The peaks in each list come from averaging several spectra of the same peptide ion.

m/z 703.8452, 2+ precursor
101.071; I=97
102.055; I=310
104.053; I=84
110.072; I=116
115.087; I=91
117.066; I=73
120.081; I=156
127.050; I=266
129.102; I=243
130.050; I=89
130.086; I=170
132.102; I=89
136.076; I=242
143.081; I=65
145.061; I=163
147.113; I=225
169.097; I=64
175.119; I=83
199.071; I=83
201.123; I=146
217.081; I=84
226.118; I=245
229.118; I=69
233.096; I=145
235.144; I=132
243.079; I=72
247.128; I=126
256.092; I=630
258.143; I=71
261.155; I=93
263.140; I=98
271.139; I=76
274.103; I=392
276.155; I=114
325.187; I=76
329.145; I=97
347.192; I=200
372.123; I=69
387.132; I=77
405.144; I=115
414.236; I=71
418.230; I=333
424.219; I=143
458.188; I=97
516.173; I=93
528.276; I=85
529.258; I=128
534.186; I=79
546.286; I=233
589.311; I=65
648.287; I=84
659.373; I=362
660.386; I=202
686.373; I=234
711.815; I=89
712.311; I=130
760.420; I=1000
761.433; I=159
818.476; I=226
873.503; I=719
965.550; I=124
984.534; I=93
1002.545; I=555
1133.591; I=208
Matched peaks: [(147.113, "y1 +K"), (276.155, "y2 +E"), (347.192, "y3 +A"), (418.230, "y4 +A"), (546.286, "y5 +Q"), (659.373, "y6 +L"), (760.420, "y7 +T"), (873.503, "y8 +I"), (1002.545, "y9 +E"), (1133.591, "y10 +M"), (145.061, "b2 +GS"), (274.103, "b3 +E"), (405.144, "b4 +M"), (534.186, "b5 +E"), (129.102, "y1-H2O"), (130.086, "y1-NH3"), (258.143, "y2-H2O"), (528.276, "y5-H2O"), (529.258, "y5-NH3"), (984.534, "y9-H2O"), (127.050, "b2-H2O"), (256.092, "b3-H2O"), (387.132, "b4-H2O"), (516.173, "b5-H2O"), (117.066, "a2"), (115.087, "AA-CO internal"), (143.081, "AA internal"), (199.071, "SE-H2O internal"), (217.081, "SE internal"), (271.139, "QAA internal"), (414.236, "TLQA internal"), (101.071, "imm Q"), (102.055, "imm E"), (104.053, "imm M"), (660.386, "y6 isotope"), (761.433, "y7 isotope")]
Peptide call: GSEMEITLQAAEK, firm
Formula: C58H99N15O23S; Calculated monoisotopic mass: 1405.6759 Da; Backbone bonds with an ion: 11 of 12; From protein: Transketolase 2 (tktB, P33570); Location: 557-569; Residues whose order the peaks leave open: G1-S2

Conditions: The biological material was derived from Escherichia coli. Fragmentation by HCD.